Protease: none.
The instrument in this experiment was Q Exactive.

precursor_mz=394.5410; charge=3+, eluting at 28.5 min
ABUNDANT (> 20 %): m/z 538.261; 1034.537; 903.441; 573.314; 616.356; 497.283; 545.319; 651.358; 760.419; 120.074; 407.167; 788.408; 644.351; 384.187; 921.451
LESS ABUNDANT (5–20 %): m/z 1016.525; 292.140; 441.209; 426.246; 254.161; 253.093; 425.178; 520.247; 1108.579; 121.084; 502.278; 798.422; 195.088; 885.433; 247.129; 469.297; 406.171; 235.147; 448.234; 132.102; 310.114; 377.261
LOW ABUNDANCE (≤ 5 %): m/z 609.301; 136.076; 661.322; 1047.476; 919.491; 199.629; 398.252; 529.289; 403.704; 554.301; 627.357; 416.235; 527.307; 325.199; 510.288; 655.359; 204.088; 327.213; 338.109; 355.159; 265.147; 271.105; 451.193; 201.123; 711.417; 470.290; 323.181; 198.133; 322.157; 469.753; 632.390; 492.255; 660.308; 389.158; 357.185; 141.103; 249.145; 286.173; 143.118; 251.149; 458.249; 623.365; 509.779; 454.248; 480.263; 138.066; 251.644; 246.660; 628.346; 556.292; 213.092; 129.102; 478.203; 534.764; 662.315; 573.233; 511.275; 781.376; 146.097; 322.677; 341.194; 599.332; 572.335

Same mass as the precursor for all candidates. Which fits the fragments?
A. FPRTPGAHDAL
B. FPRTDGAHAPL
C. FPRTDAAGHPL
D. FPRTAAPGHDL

The answer is D.

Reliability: very high
Fragment annotation:
132.102: y1
247.129: y2
251.644: b4++
292.140: internal-PGH
310.114: internal-GHD
322.677: b6++
384.187: y3
407.167: internal-PGHD
426.246: internal-PRTA
441.209: y4
497.283: internal-PRTAA
502.278: b4
520.247: y5-H2O
538.261: y5
545.319: a5
556.292: b5-NH3
573.314: b5
609.301: y6
616.356: a6
644.351: b6
781.376: y8
798.422: b8
1016.525: y10-H2O
1034.537: y10